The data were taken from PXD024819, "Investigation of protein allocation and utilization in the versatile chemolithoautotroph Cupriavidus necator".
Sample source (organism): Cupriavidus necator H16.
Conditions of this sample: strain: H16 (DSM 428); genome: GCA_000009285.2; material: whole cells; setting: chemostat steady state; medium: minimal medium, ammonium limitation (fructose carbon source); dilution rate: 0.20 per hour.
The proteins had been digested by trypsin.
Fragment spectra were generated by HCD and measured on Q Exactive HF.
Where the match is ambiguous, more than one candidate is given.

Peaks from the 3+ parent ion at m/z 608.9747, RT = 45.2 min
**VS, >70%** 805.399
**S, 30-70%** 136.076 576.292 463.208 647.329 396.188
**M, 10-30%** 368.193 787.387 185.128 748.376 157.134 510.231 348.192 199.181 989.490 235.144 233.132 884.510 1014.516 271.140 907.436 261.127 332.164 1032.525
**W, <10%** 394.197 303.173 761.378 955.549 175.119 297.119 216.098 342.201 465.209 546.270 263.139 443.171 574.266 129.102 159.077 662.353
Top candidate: IAYVTGGMGGIGTAIC[Carbamidomethyl]QR - 0.99
Mods: carbamidomethylation on C16; Formula: C77H129N23O24S2; Theoretical neutral mass: 1823.9022 Da; Mass error: +0.0 ppm; Intensity explained: 65%; Cleavages seen: 11 of 17; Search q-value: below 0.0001; From protein: Acetoacetyl-CoA reductase (phaB, P14697); Residues: 5-22; Species: Cupriavidus necator; Precursor neutral mass: 1823.902 Da; Residues the ladder does not order: I1-A2, V4-G7, C16-Q17
Assigned peaks:
| m/z | ion |
|---|---|
| 805.399 | y_7 |
| 136.076 | immonium Y |
| 576.292 | y_4 |
| 463.208 | y_3 |
| 647.329 | y_5 |
| 787.387 | y_7-H2O |
| 185.128 | b_2 |
| 748.376 | y_6 |
| 157.134 | a_2 |
| 348.192 | b_3 |
| 235.144 | internal YV-CO |
| 1014.516 | y_10-H2O |
| 907.436 | b_10 |
| 1032.525 | y_10 |
| 394.197 | y_7-H2O++ |
| 175.119 | y_1 |
| 216.098 | internal TGG |
| 263.139 | internal YV |
| 159.077 | internal TG |
| 662.353 | b_7 |